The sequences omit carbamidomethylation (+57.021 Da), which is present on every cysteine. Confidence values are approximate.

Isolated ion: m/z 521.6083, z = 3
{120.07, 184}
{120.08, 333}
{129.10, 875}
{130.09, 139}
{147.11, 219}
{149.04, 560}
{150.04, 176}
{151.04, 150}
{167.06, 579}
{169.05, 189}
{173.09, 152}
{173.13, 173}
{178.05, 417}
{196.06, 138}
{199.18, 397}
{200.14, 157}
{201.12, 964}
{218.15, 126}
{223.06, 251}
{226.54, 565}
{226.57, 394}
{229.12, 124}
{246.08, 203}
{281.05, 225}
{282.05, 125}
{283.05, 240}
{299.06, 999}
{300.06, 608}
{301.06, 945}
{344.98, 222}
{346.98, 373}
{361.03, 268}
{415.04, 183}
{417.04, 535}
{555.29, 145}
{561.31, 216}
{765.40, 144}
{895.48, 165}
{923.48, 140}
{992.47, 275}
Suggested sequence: LLTDKGADDIMATAK
Match confidence: 60%
Other candidates: none in contention
Ions assigned: y1-H2O (129.10), y1-NH3 (130.09), y1 (147.11), a2 (199.18), y2-H2O (200.14), y2-NH3 (201.12), y2 (218.15), y10 (992.47)

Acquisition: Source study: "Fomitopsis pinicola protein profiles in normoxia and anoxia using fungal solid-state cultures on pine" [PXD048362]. Taxon: Fomitopsis pinicola. The sample was digested using trypsin. Instrument = Orbitrap Exploris 480.